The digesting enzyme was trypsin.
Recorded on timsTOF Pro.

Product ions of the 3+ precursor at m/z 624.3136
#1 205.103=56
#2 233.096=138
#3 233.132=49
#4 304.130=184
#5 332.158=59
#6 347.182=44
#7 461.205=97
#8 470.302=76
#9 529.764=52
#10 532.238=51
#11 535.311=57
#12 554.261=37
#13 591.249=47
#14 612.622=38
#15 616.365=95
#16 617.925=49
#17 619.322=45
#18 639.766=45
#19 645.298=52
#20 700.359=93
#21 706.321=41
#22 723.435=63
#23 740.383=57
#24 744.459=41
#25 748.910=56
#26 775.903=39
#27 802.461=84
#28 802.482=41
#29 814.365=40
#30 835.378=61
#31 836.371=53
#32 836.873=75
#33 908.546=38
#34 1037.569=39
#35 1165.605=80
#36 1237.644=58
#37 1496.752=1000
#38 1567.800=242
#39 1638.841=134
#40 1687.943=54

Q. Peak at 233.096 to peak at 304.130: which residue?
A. Gap of 71.034 observed, consistent with residue mass 71.037 for alanine (A).

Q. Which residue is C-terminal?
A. Lysine, symbol K.

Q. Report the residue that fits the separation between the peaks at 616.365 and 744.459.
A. Spacing 128.094 -> lysine (K), residue mass 128.095.

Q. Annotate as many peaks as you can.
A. y12 (1496.752); y13 (1567.800); b3 (304.130); b2 (233.096); y14 (1638.841); internal PYAE (461.205); y5 (616.365); y11++ (700.359); y9 (1165.605); y4-NH3 (470.302); internal APY (332.158); a2 (205.103); b7 (706.321); y6 (744.459)

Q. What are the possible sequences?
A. TMAAPYAEEYKEQLVK 0.99

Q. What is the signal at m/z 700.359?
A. m/z 700.359 corresponds to y11++, i.e. the last 11 residues (YAEEYKEQLVK), charge 2+.

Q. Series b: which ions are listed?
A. b2, b3 and b7.